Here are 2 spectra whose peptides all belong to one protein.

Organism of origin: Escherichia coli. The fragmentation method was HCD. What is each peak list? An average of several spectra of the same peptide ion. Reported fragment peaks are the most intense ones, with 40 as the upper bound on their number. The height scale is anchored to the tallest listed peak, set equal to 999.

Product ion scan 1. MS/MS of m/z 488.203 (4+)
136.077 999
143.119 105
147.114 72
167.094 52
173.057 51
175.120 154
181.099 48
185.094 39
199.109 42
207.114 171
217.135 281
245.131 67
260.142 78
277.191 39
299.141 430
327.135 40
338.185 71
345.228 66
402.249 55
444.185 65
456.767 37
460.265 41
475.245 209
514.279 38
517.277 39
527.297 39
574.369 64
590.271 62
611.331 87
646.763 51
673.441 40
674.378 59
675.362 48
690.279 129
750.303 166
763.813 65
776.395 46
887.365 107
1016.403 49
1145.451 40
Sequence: YYPFSFEEHC[Carbamidomethyl]DHYR [firm, 99%]
Assignments: 136.077 [Y immonium], 175.120 [y1], 217.135 [internal-PF-CO], 245.131 [internal-PF], 299.141 [a2], 327.135 [b2], 338.185 [y2], 444.185 [y6^2+], 475.245 [y3], 590.271 [y4], 646.763 [y9^2+], 690.279 [y10^2+], 750.303 [y5], 763.813 [y11^2+], 887.365 [y6], 1016.403 [y7], 1145.451 [y8]

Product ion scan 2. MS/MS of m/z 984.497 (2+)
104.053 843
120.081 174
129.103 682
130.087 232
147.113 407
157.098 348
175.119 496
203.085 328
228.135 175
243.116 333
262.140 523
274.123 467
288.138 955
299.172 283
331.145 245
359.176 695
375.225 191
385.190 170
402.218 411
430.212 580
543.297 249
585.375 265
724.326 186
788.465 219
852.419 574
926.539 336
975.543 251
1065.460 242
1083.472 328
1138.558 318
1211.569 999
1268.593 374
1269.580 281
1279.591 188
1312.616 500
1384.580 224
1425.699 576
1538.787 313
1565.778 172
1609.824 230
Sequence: GVMAALLTPFDQQQALDK with a sodium ion in place of a proton (+21.982 Da); the site is not settled [firm, 99%]
Assignments: 104.053 [M immonium], 120.081 [F immonium], 129.103 [a2], 130.087 [y1-NH3], 147.113 [y1], 157.098 [b2], 203.085 [internal-MA], 262.140 [y2], 274.123 [internal-MAA], 288.138 [b3], 359.176 [b4], 375.225 [y3], 385.190 [internal-QQQ], 402.218 [a5], 430.212 [b5], 543.297 [b6], 1138.558 [b11], 1211.569 [y10], 1312.616 [y11], 1425.699 [y12], 1538.787 [y13], 1609.824 [y14]

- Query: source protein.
  N-acetylneuraminate lyase (nanA, P0A6L4).

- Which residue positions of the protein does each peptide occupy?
  GVMAALLTPFDQQQALDK (7-24), YYPFSFEEHCDHYR (110-123).

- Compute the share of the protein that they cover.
  Of 297 residues, they cover 32 (11%).